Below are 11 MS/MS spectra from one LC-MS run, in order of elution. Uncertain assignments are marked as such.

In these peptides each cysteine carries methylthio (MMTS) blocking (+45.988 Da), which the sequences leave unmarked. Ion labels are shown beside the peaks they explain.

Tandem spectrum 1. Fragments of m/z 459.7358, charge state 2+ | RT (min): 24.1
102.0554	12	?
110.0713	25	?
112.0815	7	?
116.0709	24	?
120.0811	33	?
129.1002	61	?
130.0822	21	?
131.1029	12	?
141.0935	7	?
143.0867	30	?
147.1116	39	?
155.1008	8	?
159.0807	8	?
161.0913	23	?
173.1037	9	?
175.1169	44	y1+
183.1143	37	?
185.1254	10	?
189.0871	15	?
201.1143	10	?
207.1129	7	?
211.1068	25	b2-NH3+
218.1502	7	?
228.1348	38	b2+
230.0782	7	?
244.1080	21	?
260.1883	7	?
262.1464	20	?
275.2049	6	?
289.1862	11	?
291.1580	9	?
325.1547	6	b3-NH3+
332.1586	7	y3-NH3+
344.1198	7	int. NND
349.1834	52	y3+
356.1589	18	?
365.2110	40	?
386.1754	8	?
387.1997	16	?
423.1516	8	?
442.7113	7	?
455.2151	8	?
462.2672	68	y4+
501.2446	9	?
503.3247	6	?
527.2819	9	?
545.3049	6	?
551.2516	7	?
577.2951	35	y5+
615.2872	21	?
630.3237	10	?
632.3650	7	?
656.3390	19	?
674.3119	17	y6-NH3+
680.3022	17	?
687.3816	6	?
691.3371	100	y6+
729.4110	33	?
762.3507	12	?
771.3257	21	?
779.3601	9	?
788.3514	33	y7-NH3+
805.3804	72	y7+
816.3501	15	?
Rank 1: LNNDLSSR
Confidence in the match: 99%
Formula: C36H63N13O15 | Calculated mass: 917.4567 Da | Share of listed intensity explained: 39% | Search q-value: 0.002 | Source protein: Caspase-3 (CASP3, O93417) | Taxon: Gallus gallus | Order taken from the database: none

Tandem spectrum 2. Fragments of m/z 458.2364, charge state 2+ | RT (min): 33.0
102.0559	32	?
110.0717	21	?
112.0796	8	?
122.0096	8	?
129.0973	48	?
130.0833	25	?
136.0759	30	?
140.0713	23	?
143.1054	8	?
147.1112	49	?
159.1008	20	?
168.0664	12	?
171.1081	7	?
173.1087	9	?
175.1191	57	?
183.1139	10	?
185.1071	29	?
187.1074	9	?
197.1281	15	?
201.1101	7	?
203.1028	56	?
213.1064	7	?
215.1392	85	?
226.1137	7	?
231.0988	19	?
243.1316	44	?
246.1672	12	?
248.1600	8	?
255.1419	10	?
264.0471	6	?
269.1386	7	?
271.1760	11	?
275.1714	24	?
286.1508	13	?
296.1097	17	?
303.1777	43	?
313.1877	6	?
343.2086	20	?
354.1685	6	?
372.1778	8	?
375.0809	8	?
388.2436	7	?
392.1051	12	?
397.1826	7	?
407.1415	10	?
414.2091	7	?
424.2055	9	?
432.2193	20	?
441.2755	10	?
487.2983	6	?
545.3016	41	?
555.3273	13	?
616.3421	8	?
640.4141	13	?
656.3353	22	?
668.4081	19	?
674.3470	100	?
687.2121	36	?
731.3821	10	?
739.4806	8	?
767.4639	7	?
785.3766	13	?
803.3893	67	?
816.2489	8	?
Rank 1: no reliable match

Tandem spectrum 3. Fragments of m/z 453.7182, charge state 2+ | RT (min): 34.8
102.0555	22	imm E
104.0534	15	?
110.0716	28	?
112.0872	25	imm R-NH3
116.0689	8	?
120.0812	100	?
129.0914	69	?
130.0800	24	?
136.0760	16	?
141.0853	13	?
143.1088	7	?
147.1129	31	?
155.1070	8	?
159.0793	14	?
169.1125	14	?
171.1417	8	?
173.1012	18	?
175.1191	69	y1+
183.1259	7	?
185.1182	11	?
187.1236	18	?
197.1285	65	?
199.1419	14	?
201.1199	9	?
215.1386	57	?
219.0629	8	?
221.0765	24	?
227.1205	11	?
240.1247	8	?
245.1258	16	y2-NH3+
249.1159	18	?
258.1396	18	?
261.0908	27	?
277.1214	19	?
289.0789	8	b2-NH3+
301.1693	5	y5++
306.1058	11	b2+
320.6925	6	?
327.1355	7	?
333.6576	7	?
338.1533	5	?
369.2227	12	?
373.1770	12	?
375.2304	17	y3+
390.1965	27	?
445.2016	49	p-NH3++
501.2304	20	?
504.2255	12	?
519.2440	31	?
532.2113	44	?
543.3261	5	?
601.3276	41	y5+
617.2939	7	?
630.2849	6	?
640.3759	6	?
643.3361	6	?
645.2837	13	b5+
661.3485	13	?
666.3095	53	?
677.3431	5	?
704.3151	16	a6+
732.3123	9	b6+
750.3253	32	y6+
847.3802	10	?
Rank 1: RCPELSR
Confidence in the match: 65%
Alternative assignments: something else, 35%

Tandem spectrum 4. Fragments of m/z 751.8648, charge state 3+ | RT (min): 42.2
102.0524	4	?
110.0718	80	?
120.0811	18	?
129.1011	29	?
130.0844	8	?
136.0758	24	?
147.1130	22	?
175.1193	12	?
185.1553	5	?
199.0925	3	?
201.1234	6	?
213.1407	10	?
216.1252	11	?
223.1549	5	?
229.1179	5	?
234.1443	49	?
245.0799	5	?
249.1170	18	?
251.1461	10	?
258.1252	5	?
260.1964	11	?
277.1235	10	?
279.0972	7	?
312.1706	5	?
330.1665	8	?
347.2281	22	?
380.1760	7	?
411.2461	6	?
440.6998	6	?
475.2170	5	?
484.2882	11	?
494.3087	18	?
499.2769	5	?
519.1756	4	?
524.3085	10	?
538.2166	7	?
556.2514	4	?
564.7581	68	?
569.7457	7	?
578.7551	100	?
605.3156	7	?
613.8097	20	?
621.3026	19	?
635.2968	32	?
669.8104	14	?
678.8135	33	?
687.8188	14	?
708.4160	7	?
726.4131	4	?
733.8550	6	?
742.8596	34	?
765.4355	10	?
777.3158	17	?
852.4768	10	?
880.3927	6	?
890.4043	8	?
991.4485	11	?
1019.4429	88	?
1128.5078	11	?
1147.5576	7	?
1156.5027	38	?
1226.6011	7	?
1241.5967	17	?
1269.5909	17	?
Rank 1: no reliable match

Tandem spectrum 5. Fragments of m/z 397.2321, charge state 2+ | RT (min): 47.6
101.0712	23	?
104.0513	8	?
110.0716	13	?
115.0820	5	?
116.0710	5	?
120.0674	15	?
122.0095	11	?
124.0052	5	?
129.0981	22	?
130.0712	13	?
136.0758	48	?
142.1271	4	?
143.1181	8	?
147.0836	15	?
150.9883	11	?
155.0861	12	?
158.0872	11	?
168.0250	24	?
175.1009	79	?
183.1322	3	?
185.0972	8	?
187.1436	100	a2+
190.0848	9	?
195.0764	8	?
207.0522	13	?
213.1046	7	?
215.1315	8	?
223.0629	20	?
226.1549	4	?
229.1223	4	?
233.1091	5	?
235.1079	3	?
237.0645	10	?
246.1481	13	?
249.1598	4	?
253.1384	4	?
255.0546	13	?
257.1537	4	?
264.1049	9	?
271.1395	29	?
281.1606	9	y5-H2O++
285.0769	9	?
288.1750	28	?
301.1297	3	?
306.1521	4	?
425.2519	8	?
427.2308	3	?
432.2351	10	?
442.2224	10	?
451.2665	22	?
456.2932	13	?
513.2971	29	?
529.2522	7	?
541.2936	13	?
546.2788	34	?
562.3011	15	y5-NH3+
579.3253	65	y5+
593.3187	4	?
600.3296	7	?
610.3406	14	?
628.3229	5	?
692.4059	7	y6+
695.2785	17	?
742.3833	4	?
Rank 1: TLFVASR
Confidence in the match: 25%
Alternative assignments: something else, 75%

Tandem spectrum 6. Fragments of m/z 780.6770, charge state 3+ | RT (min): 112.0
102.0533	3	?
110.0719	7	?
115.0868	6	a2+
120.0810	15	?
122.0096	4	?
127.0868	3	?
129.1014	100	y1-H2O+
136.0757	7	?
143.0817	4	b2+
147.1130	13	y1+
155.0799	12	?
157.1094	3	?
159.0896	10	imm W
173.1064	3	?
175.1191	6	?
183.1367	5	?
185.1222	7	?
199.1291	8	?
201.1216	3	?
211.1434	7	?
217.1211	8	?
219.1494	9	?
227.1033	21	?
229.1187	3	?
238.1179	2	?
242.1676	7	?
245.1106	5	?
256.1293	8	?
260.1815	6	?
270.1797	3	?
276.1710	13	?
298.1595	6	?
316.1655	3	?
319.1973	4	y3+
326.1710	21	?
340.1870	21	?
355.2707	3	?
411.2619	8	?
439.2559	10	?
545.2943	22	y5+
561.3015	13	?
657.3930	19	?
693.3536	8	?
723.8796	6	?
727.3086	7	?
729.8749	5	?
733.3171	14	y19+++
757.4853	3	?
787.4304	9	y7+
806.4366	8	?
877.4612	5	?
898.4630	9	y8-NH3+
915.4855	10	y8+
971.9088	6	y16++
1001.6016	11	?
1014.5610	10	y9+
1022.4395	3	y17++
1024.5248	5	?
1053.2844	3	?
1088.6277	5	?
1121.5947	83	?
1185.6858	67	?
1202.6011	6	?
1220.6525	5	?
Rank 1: AAPGTWDCDTCLVQNKPEATK
Confidence in the match: 90%
Formula: C97H154N26O33S4 | Calculated mass: 2339.0054 Da | Share of listed intensity explained: 30% | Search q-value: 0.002 | Source protein: Nuclear pore complex protein Nup153 (NUP153, A0A8V0YGY2) | Taxon: Gallus gallus | Order taken from the database: P3-G4, W6-L12, N15-K16, P17-E18, A19-T20
Probable co-eluting peptide: IPEVPFALSSSSAVR [z=2] - 175.12 -> y1+, 211.14 -> b2+, 340.19 -> b3+, 439.26 -> b4+, 693.35 -> y7+, 806.44 -> y8+, 1121.59 -> y11+

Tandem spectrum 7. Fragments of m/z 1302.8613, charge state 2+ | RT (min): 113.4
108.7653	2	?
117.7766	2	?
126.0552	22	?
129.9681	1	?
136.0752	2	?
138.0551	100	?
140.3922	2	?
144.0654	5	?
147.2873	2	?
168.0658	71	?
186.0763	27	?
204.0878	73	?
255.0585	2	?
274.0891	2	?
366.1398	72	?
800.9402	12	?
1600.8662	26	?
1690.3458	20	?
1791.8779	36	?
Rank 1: unidentified

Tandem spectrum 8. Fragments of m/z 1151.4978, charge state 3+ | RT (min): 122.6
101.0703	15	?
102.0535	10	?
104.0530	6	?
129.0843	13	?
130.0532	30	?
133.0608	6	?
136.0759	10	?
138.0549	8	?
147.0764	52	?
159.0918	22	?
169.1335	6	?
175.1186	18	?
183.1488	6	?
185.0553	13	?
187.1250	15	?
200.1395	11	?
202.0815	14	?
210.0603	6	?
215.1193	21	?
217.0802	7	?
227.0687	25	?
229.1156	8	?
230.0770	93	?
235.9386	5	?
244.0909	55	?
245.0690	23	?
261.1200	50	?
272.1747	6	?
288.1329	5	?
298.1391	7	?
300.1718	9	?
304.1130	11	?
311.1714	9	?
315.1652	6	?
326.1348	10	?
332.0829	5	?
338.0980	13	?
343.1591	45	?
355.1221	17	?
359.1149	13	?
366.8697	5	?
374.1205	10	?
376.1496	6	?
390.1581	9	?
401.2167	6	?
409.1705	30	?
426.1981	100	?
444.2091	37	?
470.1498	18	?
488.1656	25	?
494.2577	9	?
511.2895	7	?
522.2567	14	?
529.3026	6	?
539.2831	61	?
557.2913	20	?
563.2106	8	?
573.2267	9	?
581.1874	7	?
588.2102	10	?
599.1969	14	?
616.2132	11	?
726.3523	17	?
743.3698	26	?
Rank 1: none found

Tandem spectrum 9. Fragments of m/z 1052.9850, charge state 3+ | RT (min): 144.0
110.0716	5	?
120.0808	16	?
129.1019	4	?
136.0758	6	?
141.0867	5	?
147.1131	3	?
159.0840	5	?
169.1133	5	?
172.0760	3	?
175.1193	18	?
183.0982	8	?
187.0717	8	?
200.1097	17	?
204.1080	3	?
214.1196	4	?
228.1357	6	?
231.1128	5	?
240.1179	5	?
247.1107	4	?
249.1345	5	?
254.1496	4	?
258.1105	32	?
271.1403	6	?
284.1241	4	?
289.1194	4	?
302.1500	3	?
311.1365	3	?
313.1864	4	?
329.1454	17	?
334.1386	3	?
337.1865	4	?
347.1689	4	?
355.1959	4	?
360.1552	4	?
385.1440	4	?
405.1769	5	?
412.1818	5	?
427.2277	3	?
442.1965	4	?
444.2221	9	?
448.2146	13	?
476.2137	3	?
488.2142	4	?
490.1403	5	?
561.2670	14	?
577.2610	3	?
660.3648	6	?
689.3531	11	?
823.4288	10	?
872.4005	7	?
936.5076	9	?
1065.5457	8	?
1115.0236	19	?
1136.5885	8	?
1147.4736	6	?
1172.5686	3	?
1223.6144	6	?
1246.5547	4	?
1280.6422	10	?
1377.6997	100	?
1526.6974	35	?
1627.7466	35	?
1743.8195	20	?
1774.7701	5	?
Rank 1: none found

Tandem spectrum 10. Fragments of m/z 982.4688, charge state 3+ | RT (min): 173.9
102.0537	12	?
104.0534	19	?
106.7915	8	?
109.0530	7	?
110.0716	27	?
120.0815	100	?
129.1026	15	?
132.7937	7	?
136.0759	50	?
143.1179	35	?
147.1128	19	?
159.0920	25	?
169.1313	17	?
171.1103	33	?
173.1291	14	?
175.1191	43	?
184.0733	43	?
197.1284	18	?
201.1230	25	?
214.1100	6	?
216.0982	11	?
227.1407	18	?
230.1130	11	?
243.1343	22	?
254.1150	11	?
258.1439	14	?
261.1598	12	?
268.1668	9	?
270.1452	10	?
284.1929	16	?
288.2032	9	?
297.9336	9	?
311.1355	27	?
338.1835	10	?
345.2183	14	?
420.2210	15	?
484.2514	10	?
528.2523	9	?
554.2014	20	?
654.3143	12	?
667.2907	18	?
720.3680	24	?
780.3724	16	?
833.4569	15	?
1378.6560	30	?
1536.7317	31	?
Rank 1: unassigned

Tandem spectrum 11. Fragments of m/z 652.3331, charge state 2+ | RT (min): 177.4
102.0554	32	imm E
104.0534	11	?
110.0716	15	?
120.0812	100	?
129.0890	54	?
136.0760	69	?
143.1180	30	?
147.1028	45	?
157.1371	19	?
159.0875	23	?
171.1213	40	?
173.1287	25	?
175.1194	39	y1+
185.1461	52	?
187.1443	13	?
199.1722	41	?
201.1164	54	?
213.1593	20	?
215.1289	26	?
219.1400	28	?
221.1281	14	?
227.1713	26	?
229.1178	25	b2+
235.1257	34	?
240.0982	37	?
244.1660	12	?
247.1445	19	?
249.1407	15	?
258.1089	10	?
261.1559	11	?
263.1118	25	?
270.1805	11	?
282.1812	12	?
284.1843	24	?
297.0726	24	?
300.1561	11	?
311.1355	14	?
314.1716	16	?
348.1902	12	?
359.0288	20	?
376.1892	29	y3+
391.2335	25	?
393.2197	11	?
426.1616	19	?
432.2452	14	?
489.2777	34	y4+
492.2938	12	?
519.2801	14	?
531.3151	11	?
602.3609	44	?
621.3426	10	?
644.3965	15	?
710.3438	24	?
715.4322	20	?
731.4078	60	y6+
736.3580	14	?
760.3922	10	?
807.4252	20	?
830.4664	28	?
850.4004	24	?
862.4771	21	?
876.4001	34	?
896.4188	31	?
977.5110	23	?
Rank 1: VEEQSKNINSR
Confidence in the match: 40%
Alternative assignments: something else, 60%

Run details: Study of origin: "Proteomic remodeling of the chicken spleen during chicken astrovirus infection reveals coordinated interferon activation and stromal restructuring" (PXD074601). Origin (species): Gallus gallus. Conditions of this sample: strain: specific-pathogen-free White Leghorn; material: spleen; time: 4 days post-infection. The peptides come from proteins digested with trypsin. The instrument was Q Exactive.